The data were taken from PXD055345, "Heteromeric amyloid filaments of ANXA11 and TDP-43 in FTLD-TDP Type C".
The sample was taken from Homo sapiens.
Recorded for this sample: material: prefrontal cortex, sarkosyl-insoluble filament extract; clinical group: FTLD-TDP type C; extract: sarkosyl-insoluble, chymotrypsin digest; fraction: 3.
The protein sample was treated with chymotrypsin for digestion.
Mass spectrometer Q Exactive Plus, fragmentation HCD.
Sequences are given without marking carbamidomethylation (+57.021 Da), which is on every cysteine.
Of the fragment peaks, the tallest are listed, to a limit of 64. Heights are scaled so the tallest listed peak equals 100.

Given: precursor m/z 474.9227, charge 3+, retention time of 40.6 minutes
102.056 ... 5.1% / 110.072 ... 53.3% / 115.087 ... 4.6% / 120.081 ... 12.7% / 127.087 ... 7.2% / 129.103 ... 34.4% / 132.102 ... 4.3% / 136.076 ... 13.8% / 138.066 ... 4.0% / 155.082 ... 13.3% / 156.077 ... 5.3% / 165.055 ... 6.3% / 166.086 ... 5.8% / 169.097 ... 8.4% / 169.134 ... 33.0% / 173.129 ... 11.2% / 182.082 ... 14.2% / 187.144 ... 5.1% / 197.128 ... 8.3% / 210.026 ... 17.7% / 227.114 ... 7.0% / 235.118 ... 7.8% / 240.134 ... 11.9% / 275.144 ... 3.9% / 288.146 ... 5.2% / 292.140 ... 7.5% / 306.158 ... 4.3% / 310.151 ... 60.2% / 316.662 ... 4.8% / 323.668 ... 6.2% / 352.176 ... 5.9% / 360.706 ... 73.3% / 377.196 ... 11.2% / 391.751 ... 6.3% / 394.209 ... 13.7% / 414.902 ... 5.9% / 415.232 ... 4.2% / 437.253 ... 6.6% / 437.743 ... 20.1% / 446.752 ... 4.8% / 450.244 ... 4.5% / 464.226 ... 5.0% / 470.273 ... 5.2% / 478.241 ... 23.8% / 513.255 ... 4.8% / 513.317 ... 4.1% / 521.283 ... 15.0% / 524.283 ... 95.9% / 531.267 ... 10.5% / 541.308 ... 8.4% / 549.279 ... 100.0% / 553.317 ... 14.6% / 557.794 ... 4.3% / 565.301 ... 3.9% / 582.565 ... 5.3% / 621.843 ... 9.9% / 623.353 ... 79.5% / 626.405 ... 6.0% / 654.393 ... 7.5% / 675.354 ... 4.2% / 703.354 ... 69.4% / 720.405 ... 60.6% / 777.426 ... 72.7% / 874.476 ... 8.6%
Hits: {"TAHPAAPGPVSRVY": 0.99}
Modified residues: none
Formula: C64H99N19O18
Calculated monoisotopic mass: 1421.7415 Da
Error: +3.3 ppm
Cleavages seen: 9 of 13
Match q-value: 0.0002
Protein match: SUN domain-containing protein 1 (SUN1, O94901)
Location: 199-212
Organism: Homo sapiens
Order not shown by the fragments: T1-H3, P4-A5, R12-V13
Peak labels:
102.056 ... 5.1% unknown / 110.072 ... 53.3% imm. H / 115.087 ... 4.6% unknown / 120.081 ... 12.7% unknown / 127.087 ... 7.2% unknown / 129.103 ... 34.4% unknown / 132.102 ... 4.3% unknown / 136.076 ... 13.8% imm. Y / 138.066 ... 4.0% unknown / 155.082 ... 13.3% b(2)-18 / 156.077 ... 5.3% unknown / 165.055 ... 6.3% unknown / 166.086 ... 5.8% unknown / 169.097 ... 8.4% int. PA / 169.134 ... 33.0% int. PV-28 / 173.129 ... 11.2% unknown / 182.082 ... 14.2% y(1) / 187.144 ... 5.1% unknown / 197.128 ... 8.3% int. PV / 210.026 ... 17.7% unknown / 227.114 ... 7.0% unknown / 235.118 ... 7.8% int. HP / 240.134 ... 11.9% int. PAA / 275.144 ... 3.9% b(6)^2 / 288.146 ... 5.2% unknown / 292.140 ... 7.5% b(3)-18 / 306.158 ... 4.3% int. AHP / 310.151 ... 60.2% b(3) / 316.662 ... 4.8% unknown / 323.668 ... 6.2% b(7)^2 / 352.176 ... 5.9% b(8)^2 / 360.706 ... 73.3% y(6)^2 / 377.196 ... 11.2% int. AHPA / 391.751 ... 6.3% unknown / 394.209 ... 13.7% int. PAAPG / 414.902 ... 5.9% unknown / 415.232 ... 4.2% unknown / 437.253 ... 6.6% y(3) / 437.743 ... 20.1% y(8)^2 / 446.752 ... 4.8% unknown / 450.244 ... 4.5% b(10)^2 / 464.226 ... 5.0% unknown / 470.273 ... 5.2% unknown / 478.241 ... 23.8% b(5) / 513.255 ... 4.8% unknown / 513.317 ... 4.1% unknown / 521.283 ... 15.0% a(6) / 524.283 ... 95.9% y(4) / 531.267 ... 10.5% b(6)-18 / 541.308 ... 8.4% unknown / 549.279 ... 100.0% b(6) / 553.317 ... 14.6% unknown / 557.794 ... 4.3% unknown / 565.301 ... 3.9% unknown / 582.565 ... 5.3% unknown / 621.843 ... 9.9% unknown / 623.353 ... 79.5% y(5) / 626.405 ... 6.0% unknown / 654.393 ... 7.5% unknown / 675.354 ... 4.2% a(8) / 703.354 ... 69.4% b(8) / 720.405 ... 60.6% y(6) / 777.426 ... 72.7% y(7) / 874.476 ... 8.6% y(8)